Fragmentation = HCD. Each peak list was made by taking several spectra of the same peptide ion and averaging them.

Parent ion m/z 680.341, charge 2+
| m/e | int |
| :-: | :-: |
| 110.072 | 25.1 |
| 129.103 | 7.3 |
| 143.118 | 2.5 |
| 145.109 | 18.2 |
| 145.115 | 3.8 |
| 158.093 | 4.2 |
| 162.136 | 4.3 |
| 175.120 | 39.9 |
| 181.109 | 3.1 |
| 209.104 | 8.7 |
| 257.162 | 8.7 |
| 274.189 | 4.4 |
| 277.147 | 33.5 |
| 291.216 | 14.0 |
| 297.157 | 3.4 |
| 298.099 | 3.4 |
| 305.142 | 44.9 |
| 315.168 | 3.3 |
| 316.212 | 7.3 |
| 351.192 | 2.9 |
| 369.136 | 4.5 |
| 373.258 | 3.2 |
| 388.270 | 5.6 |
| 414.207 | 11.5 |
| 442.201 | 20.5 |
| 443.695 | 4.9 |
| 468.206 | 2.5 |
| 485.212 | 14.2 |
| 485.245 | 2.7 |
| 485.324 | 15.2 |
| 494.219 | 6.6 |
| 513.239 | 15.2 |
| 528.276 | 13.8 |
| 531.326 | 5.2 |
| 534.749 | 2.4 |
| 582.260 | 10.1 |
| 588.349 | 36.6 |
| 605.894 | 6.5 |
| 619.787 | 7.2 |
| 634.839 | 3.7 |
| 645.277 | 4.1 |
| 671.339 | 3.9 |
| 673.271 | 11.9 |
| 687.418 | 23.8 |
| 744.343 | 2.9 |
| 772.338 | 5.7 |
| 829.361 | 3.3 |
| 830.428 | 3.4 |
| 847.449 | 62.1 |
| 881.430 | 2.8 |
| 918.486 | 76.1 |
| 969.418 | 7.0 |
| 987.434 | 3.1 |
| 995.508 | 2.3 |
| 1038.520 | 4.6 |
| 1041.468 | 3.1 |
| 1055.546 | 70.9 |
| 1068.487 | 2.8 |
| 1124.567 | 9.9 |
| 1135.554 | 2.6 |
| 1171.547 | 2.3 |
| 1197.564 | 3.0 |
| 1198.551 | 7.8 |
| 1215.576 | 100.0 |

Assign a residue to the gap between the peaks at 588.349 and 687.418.
That is a gap of 99.069, so it matches valine (V) (residue mass 99.068).

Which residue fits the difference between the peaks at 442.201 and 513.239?
gap=71.038; residue=alanine (A); residue mass=71.037

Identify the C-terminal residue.
It is arginine (R).

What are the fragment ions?
  918.486 y9
  1055.546 y10
  847.449 y8
  305.142 b1
  175.120 y1
  588.349 y6
  277.147 a1
  110.072 immonium H
  687.418 y7
  442.201 b2
  145.109 whole tag
  513.239 b3
  485.212 b8-H2O^2
  528.276 y10^2
  673.271 b4
  414.207 a2
  257.162 y2-NH3
  209.104 int HA
  969.418 b8-H2O
  494.219 b8^2
  772.338 b5
  531.326 y5
  443.695 b7^2
  1038.520 y10-NH3
  369.136 int HAC(cam)
  274.189 y2
  158.093 y1-NH3
  645.277 a4
  671.339 precursor-H2O^2
  830.428 y8-NH3
  315.168 int VGGT
  829.361 b6
  373.258 y3
  181.109 int HA-CO
  987.434 b8
  744.343 a5
  1068.487 b9-H2O
  485.245 a3
  468.206 int HAC(cam)V
  534.749 b9-H2O^2

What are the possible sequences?
(itraq4)-C(cam)HAC(cam)VGGTVVR
Confidence: very high, 99%